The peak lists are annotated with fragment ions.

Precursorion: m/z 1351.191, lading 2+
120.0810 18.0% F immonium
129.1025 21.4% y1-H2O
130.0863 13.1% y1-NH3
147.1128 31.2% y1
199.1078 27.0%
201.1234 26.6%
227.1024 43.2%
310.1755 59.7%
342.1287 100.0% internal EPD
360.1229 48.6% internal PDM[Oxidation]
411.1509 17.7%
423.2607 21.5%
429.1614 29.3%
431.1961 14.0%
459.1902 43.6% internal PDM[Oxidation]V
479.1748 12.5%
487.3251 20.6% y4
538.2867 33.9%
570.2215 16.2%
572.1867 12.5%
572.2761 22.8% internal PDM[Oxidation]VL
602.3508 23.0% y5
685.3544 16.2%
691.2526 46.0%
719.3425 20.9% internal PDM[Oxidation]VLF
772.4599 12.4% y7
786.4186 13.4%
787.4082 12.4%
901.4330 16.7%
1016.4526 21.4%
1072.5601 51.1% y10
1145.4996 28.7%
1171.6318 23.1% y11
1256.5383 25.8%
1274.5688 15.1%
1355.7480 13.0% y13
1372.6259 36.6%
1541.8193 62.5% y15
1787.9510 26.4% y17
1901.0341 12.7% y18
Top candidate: VNEPDM[Oxidation]VLFVGEALVGNEAVDQLVK
Estimated confidence: fairly high
Theoretical neutral mass: 2700.3680 Da | Intensity explained: 51% | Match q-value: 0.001

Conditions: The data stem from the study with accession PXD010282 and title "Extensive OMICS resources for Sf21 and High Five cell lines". Organisms in this study: Spodoptera frugiperda and Trichoplusia ni. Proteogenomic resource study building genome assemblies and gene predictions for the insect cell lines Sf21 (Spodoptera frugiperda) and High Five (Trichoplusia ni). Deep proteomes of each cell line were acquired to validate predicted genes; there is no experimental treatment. Conditions of this sample: strain: Sf21; material: cells; extract: tryptic peptides, high pH reversed-phase prefractionated; method: MaxQuant Andromeda peak list, HCD FTMS. Enzyme: trypsin. The peak lists were processed by MaxQuant, which moves fragments of known charge to their 1+ m/z.